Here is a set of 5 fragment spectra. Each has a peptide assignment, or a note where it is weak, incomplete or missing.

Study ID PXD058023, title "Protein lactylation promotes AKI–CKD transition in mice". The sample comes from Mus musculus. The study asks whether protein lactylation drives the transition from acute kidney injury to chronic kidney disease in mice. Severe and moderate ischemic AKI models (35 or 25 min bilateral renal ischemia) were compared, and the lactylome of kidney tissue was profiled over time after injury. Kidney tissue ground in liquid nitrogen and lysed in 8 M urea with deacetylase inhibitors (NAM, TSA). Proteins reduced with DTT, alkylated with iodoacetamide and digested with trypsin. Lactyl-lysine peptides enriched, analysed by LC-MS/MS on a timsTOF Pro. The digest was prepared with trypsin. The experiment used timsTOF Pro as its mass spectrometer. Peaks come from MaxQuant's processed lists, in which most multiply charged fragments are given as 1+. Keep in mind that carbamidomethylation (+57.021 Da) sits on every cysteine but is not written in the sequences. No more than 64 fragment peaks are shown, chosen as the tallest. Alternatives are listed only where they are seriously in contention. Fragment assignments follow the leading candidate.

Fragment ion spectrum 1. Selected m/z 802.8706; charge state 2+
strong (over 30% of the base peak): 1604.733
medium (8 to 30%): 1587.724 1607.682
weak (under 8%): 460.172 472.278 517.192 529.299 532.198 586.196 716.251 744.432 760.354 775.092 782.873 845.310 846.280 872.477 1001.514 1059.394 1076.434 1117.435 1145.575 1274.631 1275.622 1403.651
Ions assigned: 460.172 -> b4; 472.278 -> y4; 517.192 -> b5; 529.299 -> y5; 716.251 -> b7-NH3; 872.477 -> y7; 1001.514 -> y8; 1059.394 -> b9-NH3; 1076.434 -> b9; 1145.575 -> y10; 1274.631 -> y11; 1403.651 -> y12; 1604.733 -> precursor
Rank 1: SNEEGSEEK[hydroxyisobutyryl]GPEVK (confidence 0.90)
Intensity explained: 72%

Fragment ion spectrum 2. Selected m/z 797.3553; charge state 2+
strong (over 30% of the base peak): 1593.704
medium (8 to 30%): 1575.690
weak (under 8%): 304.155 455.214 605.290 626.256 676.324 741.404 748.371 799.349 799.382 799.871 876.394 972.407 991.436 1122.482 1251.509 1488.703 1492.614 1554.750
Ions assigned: 455.214 -> b3-NH3; 605.290 -> y5; 626.256 -> y11^2+; 676.324 -> y6; 876.394 -> y8; 972.407 -> b8-NH3; 991.436 -> y9; 1122.482 -> y10; 1251.509 -> y11; 1593.704 -> precursor
Rank 1: QK[hydroxyisobutyryl]EMDEAATAEER (confidence 0.40)

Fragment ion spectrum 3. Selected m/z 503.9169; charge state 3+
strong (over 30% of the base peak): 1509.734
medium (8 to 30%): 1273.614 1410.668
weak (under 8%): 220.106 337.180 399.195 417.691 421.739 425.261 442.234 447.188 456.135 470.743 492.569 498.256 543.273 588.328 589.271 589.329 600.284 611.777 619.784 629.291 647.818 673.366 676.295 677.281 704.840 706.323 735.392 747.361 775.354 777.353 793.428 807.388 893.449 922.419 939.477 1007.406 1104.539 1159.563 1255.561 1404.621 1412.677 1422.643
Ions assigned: 425.261 -> y3; 543.273 -> y8-NH3^2+; 588.328 -> y4; 611.777 -> b10^2+; 735.392 -> y5; 747.361 -> a7; 775.354 -> b7; 922.419 -> b8; 939.477 -> y7; 1159.563 -> y9; 1273.614 -> y10; 1410.668 -> y11; 1509.734 -> precursor
Rank 1: VHNGYGFFYHIR (confidence 0.99)
Intensity explained: 76%

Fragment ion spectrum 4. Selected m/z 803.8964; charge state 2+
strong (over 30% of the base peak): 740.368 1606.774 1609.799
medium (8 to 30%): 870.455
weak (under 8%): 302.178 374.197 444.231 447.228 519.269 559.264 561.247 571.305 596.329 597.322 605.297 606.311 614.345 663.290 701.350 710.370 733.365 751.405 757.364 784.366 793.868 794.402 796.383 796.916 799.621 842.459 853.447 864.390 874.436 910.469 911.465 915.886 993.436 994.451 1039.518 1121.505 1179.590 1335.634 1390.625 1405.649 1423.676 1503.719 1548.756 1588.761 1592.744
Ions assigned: 447.228 -> y4; 561.247 -> y10^2+; 596.329 -> b5-H2O; 597.322 -> b5-NH3; 605.297 -> y6; 614.345 -> b5; 733.365 -> y7; 864.390 -> y8; 874.436 -> b7; 993.436 -> y9; 1121.505 -> y10; 1335.634 -> y11; 1405.649 -> y12-NH3; 1606.774 -> precursor
Rank 1: ALSK[hydroxyisobutyryl]QEMQSAGSQR (confidence 0.40)

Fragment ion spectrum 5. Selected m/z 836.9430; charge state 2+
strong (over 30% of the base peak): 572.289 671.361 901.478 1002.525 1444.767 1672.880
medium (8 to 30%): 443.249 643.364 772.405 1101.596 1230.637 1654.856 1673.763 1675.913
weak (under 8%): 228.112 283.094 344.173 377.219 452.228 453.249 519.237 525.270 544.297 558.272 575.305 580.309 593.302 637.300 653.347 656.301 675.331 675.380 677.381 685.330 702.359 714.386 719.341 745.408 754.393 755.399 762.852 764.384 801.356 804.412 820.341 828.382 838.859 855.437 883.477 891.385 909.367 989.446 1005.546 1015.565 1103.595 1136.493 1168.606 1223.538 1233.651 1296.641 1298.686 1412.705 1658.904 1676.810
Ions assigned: 377.219 -> y3; 443.249 -> b3; 544.297 -> a4; 572.289 -> b4; 643.364 -> a5; 653.347 -> b5-H2O; 656.301 -> int. PEGLQM; 671.361 -> b5; 675.380 -> y6; 754.393 -> b6-H2O; 772.405 -> b6; 901.478 -> y8; 1002.525 -> y9; 1101.596 -> y10; 1168.606 -> b10; 1230.637 -> y11; 1444.767 -> y12; 1672.880 -> precursor
Rank 1: DLK[hydroxyisobutyryl]EVTPEGLQMVK (confidence 0.90)
Intensity explained: 72%